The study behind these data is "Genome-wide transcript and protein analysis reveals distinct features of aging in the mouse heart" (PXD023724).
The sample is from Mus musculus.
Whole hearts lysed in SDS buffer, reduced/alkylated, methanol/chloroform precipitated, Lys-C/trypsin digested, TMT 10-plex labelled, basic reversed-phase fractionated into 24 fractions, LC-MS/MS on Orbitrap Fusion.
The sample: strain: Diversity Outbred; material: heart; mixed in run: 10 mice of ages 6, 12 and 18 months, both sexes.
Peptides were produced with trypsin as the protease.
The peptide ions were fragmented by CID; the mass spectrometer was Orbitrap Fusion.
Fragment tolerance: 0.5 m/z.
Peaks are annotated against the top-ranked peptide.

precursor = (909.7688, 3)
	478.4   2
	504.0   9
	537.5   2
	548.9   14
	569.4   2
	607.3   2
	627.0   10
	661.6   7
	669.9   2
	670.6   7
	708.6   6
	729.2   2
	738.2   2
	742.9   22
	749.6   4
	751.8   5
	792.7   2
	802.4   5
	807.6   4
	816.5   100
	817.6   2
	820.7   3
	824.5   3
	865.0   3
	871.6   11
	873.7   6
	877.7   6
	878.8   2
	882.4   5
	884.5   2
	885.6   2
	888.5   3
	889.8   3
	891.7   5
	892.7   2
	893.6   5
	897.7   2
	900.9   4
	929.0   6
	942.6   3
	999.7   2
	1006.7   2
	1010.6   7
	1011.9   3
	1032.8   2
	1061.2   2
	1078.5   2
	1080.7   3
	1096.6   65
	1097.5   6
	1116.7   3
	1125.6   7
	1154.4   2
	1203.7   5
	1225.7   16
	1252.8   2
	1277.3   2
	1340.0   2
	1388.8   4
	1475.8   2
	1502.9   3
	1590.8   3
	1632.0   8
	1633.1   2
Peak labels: 478.4: y(4), 504.0: b(8)++, 537.5: b(3), 548.9: y(10)++, 569.4: b(9)++, 627.0: b(10)++, 670.6: b(11)++, 708.6: y(6), 742.9: b(12)-H2O++, 749.6: b(5), 807.6: b(13)-H2O++, 816.5: b(13)++, 820.7: b(6), 865.0: b(14)++, 871.6: y(7), 877.7: b(7), 878.8: b(7) isotope, 893.6: b(15)++, 929.0: b(16)++, 942.6: y(8), 999.7: y(9), 1006.7: b(8), 1010.6: b(17)++, 1096.6: y(10), 1097.5: y(10) isotope, 1116.7: b(19)-H2O++, 1125.6: b(19)++, 1203.7: b(21)++, 1225.7: y(11), 1252.8: b(10), 1277.3: b(22)++, 1388.8: y(12), 1475.8: y(13), 1502.9: b(12), 1590.8: y(14), 1632.0: b(13), 1633.1: b(13) isotope
Peptide: [TMT6plex]-VAHIVAGEMDSYEPGAYTEGVM[Oxidation]R, 99%
PTMs: a TMT 6/10/11-plex tag on the N-terminus and oxidation on M22
Chemical formula: C115[13C]4H184N29[15N]O39S2
Backbone bonds with an ion: 17 of 22
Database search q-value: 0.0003
Species: Mus musculus
Order not fixed by the main ion series: V1-H3, I4-V5, T18-E19, G20-V21